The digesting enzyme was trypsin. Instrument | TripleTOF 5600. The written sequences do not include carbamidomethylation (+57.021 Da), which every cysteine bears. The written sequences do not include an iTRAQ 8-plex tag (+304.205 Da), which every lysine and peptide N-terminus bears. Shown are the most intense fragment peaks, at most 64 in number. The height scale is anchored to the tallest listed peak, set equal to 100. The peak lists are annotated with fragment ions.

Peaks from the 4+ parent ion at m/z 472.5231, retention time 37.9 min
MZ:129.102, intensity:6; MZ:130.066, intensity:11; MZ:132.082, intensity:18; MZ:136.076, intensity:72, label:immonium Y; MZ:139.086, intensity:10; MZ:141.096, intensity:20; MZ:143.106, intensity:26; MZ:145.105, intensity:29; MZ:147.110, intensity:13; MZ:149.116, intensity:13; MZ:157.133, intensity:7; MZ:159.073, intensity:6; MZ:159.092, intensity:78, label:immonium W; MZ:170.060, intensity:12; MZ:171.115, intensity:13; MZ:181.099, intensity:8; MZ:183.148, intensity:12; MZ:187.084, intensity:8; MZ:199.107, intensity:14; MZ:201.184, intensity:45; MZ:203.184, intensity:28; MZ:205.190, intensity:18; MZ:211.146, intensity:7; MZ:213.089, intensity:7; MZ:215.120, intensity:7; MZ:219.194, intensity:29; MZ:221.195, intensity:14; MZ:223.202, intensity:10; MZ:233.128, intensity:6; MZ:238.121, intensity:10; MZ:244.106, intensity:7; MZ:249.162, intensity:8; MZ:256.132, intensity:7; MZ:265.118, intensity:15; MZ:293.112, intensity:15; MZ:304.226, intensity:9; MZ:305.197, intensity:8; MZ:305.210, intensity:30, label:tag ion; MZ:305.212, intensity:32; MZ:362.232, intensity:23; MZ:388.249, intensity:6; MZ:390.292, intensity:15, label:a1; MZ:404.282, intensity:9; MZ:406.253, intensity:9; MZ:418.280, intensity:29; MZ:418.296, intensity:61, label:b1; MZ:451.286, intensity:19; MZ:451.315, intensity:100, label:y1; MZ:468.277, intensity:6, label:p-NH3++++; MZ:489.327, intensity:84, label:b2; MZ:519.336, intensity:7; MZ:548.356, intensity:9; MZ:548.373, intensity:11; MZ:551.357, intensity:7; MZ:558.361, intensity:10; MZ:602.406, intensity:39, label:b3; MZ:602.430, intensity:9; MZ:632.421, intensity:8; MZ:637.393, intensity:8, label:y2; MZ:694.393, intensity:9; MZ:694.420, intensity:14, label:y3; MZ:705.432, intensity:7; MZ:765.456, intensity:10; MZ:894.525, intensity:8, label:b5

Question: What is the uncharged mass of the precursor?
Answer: Neutral mass: 1886.063 Da; formula: (m/z − 1.00728) × 4.

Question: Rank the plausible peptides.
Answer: IALYETPTGWK, probability 99%

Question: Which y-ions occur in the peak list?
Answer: y1, y2 and y3.